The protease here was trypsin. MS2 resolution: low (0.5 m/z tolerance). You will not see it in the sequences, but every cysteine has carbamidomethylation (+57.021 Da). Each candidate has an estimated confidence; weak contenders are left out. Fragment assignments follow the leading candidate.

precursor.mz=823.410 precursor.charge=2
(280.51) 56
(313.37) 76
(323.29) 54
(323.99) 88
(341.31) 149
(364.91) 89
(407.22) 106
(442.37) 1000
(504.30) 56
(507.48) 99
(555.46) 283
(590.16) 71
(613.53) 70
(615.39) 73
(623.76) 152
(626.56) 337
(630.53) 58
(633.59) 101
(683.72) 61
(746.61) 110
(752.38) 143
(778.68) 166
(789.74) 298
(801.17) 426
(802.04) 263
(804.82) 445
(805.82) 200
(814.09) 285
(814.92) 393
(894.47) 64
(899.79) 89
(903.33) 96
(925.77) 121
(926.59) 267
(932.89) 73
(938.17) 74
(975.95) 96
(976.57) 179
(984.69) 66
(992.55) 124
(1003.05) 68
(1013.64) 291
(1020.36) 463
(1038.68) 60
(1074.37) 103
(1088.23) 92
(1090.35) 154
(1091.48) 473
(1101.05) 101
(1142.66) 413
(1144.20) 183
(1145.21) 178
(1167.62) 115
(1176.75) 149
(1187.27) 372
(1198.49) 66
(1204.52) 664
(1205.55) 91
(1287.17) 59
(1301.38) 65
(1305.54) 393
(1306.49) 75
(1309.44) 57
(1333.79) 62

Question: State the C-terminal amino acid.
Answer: That is arginine (R).

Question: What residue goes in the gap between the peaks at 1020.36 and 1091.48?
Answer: Difference 71.12, in line with alanine (A) (residue mass 71.04).

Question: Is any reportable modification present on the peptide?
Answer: Yes. The peptide carries the following: an acetaldehyde adduct on the N-terminus.

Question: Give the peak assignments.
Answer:
442.37 y4
555.46 y5
626.56 y6
926.59 y8
1013.64 y9
507.48 y9(2+)
1142.66 y10
1305.54 y11
746.61 y12(2+)
341.31 b2
504.30 b3
1020.36 b7
1091.48 b8
1204.52 b9
323.29 b2-18
615.39 b4-18
313.37 a2
1205.55 b9 isotope
1306.49 y11 isotope

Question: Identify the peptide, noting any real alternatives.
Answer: (+26)-QWYESHYALPLGR
Conf.: very likely, 85%

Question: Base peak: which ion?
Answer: The ion y4 accounts for m/z 442.37: the last 4 residues (PLGR), charge 1+.